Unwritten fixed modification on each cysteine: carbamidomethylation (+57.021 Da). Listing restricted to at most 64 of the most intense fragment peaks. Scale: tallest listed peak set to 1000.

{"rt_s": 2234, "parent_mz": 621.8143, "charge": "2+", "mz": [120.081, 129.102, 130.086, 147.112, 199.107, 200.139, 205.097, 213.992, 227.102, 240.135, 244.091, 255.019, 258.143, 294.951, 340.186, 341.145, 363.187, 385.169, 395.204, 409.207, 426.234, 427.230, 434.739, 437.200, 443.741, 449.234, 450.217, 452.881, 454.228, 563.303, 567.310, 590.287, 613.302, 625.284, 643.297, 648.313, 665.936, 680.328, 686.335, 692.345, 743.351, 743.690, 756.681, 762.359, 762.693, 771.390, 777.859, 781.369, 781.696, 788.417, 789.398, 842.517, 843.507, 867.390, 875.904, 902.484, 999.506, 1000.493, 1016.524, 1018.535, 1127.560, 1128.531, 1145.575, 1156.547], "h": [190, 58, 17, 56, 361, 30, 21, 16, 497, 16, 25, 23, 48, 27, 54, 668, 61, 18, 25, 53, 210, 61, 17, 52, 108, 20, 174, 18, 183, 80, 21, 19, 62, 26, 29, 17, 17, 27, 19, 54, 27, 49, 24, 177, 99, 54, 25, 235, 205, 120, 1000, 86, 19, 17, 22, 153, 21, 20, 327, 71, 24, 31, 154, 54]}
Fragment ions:
mz,ion
147.112,y1
363.187,y3
450.217,y4
563.303,y5
692.345,y6
789.398,y7
395.204,y7²⁺
902.484,y8
1016.524,y9
1145.575,y10
227.102,b2
341.145,b3
454.228,b4
680.328,b6
129.102,y1-H2O
130.086,y1-NH3
258.143,y2-H2O
771.390,y7-H2O
999.506,y9-NH3
1127.560,y10-H2O
1128.531,y10-NH3
437.200,b4-NH3
199.107,a2
426.234,a4
613.302,p-NH3²⁺
244.091,EN internal
340.186,LPE internal
643.297,PEISSQ[Deamidated] internal
Match: PENLPEISSQ[Deamidated]K
How sure: almost certain
Mods: deamidation on Q10; Chemical formula: C53H87N13O21; Precursor mass error: +0.1 ppm; From protein: Endoplasmic reticulum mannosyl-oligosaccharide 1,2-alpha-mannosidase (MAN1B1, Q9UKM7); Residues the ladder does not order: S9-Q10

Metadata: The sample is from Homo sapiens. Fragmentation = HCD.